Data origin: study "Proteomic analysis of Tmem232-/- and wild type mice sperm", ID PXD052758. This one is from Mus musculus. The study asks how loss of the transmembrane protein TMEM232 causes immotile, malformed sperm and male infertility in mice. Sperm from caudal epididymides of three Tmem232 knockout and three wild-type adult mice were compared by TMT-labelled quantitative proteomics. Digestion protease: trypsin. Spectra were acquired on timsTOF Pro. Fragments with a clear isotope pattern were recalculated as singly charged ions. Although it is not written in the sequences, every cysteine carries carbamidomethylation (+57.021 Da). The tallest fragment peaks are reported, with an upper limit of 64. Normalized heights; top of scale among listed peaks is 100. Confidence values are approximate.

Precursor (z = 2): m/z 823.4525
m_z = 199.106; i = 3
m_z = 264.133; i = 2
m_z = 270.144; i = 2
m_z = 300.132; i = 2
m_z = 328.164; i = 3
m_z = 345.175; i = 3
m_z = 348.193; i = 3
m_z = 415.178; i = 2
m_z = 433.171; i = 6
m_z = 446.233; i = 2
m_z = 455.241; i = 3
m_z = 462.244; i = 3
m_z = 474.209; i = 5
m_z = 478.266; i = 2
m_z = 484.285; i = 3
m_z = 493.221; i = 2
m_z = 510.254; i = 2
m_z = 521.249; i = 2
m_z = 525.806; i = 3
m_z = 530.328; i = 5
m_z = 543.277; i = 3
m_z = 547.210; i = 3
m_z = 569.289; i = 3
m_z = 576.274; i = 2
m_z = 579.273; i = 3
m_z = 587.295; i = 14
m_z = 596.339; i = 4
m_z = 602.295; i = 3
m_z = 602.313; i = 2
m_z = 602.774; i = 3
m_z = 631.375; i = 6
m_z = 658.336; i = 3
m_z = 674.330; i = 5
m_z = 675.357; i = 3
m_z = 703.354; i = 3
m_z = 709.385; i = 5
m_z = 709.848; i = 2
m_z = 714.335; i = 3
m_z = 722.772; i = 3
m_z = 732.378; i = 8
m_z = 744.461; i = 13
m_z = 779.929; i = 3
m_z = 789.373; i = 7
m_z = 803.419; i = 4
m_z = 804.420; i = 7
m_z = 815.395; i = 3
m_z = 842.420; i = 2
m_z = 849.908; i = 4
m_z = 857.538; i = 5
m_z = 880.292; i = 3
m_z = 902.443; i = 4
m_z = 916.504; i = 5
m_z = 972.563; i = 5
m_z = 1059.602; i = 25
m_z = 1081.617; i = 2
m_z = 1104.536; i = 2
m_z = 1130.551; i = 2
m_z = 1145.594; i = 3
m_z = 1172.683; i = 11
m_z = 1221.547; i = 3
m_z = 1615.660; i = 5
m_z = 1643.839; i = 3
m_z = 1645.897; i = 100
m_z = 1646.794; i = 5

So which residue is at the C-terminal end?
K (lysine).

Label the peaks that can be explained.
530.328 [y_5] | 631.375 [y_6] | 744.461 [y_7] | 857.538 [y_8] | 972.563 [y_9] | 1059.602 [y_10] | 1172.683 [y_11] | 779.929 [y_14^2] | 345.175 [b_3] | 587.295 [b_5] | 674.330 [b_6] | 789.373 [b_7] | 902.443 [b_8] | 199.106 [b_2-NH3] | 569.289 [b_5-H2O] | 1645.897 [prec]

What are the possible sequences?
SKEEISDILTNIGVK - 99%

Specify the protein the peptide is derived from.
EF-hand domain-containing family member B (Efhb, Q8CDU5), residues 793 to 807.